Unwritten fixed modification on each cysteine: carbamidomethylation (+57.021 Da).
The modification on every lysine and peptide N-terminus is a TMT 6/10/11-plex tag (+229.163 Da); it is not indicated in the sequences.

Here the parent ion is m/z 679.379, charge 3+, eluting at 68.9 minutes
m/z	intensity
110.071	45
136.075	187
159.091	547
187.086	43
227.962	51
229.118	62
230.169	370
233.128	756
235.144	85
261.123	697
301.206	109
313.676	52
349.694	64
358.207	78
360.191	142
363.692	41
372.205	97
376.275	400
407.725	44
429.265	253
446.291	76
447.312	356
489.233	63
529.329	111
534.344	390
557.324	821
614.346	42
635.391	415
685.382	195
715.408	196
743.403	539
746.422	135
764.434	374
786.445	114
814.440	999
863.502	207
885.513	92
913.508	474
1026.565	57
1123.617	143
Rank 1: AQQWAVPYVETSAK [confident]
Matched intensity: 91%
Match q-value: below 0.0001
Protein: Ras-related protein Ral-a (Rala, P48555)
Protein positions: 143-156
Fragment annotation:
110.071	45	n/a
136.075	187	Y immonium
159.091	547	W immonium
187.086	43	n/a
227.962	51	n/a
229.118	62	int. VE
230.169	370	cleaved tag
233.128	756	int. PY-28
235.144	85	n/a
261.123	697	int. PY
301.206	109	b1
313.676	52	n/a
349.694	64	n/a
358.207	78	n/a
360.191	142	int. VPY
363.692	41	n/a
372.205	97	n/a
376.275	400	y1
407.725	44	n/a
429.265	253	b2
446.291	76	n/a
447.312	356	y2
489.233	63	int. PYVE
529.329	111	a3
534.344	390	y3
557.324	821	b3
614.346	42	n/a
635.391	415	y4
685.382	195	n/a
715.408	196	a4
743.403	539	b4
746.422	135	y5-18
764.434	374	y5
786.445	114	a5
814.440	999	b5
863.502	207	y6
885.513	92	a6
913.508	474	b6
1026.565	57	y7
1123.617	143	y8

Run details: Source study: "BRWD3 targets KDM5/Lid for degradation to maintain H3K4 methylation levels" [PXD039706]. The sample analysed here came from Drosophila melanogaster. Experimental condition: material: embryos; time: 18-24 h after egg laying; extract: anti-HA immunoprecipitation; mixed conditions: BRWD3-HA IP and Oregon-R control IP, 3 replicates each. Protein cleavage by trypsin. Precursors were fragmented using HCD; instrument: Orbitrap Fusion.